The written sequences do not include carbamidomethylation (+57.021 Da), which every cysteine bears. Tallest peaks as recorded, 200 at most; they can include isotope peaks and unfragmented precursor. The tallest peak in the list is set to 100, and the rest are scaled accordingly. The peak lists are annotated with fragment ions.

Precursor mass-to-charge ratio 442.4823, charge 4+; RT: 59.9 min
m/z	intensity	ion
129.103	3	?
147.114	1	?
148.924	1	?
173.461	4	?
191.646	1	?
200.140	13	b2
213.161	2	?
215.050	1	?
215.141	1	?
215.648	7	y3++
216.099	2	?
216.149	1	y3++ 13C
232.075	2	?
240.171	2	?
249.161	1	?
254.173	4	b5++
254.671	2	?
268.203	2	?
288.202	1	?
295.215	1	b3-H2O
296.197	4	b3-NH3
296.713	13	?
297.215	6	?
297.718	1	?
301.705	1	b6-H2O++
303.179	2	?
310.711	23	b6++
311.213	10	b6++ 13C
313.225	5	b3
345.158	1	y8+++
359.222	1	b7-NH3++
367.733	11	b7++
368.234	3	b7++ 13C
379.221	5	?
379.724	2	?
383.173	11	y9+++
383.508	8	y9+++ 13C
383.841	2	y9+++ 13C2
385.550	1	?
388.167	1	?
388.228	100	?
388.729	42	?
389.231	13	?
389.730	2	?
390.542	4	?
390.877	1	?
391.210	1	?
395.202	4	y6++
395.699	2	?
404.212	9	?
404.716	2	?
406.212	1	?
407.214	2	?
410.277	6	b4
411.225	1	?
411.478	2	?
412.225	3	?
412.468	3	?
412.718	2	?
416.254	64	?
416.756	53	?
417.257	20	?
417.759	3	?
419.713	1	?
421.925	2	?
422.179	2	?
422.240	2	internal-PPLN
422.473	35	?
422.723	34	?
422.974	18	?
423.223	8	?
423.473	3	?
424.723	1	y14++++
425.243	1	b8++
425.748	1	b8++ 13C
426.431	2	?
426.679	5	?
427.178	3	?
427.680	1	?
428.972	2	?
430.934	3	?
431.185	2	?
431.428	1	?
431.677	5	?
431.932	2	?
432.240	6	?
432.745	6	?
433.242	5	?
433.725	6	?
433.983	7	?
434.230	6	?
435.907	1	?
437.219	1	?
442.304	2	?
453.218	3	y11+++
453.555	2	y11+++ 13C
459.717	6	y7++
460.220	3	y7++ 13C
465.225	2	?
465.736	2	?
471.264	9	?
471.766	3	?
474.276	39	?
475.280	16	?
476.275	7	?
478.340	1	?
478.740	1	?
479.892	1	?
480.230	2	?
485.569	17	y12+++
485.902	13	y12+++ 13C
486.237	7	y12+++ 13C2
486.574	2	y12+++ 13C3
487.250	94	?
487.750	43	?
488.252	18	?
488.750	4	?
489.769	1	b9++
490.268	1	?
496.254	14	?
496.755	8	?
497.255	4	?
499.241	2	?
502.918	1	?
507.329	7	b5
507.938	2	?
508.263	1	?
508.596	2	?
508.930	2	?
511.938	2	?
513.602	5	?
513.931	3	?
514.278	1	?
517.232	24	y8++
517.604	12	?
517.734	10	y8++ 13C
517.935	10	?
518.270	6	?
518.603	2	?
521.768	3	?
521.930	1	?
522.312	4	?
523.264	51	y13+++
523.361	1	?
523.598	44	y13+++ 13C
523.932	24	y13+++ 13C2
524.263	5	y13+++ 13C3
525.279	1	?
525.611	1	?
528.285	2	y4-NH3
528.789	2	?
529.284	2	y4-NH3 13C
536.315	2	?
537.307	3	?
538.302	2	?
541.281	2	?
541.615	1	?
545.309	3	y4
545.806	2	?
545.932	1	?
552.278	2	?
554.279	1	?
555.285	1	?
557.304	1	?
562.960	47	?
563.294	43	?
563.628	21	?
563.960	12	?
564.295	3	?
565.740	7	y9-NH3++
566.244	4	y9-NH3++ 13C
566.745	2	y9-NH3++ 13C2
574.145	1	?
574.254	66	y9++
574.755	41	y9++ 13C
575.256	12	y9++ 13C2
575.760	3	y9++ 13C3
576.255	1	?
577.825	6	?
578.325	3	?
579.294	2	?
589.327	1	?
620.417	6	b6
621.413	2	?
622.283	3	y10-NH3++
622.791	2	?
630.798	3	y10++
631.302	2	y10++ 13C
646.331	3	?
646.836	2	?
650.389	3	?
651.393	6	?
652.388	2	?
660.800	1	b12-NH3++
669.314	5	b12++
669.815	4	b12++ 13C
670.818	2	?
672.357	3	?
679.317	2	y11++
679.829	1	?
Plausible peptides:
#1 AKLPPLNDEDEDVRR (confidence 99%)
Modifications: none | Molecular formula: C74H123N23O27 | Monoisotopic mass: 1765.8959 Da | Mass error: +2.4 ppm | Bond coverage: 11 of 14 | Protein: Phospholipid-transporting ATPase ABCA1 (Abca1, P41233) | Position in protein: 1883-1897 | Organism: Mus musculus | Neutral mass: 1765.900 Da

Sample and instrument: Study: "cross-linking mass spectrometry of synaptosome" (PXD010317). The origin of the sample is Mus musculus. Sample conditions: run type: fraction series; strain: C57BL/6; material: cerebellum; extract: synaptosome fraction; treatment: DSSO cross-linking; fraction: SCX fraction 19. The protein sample was treated with trypsin for digestion. Spectra were acquired by CID fragmentation; the instrument was LTQ Orbitrap Elite.